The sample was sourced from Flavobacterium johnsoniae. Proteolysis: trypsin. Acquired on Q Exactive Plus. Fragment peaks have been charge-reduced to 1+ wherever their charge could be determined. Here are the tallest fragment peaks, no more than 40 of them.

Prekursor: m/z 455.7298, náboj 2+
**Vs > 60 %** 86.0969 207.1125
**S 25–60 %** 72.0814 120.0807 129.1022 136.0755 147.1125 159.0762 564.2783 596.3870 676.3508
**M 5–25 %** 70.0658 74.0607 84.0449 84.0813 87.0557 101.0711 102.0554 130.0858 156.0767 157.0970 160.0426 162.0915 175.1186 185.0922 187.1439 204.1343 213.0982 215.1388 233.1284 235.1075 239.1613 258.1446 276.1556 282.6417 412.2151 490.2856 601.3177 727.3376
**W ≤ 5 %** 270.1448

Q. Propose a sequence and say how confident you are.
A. {"SFE(+57.02)TLEK": "90%"}

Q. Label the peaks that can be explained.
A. 74.0607 -> imm. T, 84.0449 -> imm. E-H2O, 84.0813 -> imm. K-NH3, 86.0969 -> imm. L/I, 102.0554 -> imm. E, 120.0807 -> imm. F, 129.1022 -> y1-H2O+, 130.0858 -> y1-NH3+, 147.1125 -> y1+, 187.1439 -> internal TL-CO, 207.1125 -> a2+, 215.1388 -> internal TL, 235.1075 -> b2+, 258.1446 -> y2-H2O+, 276.1556 -> y2+, 412.2151 -> y6++, 490.2856 -> y4+, 676.3508 -> y5+

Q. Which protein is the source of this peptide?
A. Tail-specific protease (BKM63_08145, A0A1J7CML4), residues 201 to 207 (other genes whose proteins hold it: 1).

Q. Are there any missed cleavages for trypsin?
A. No, none.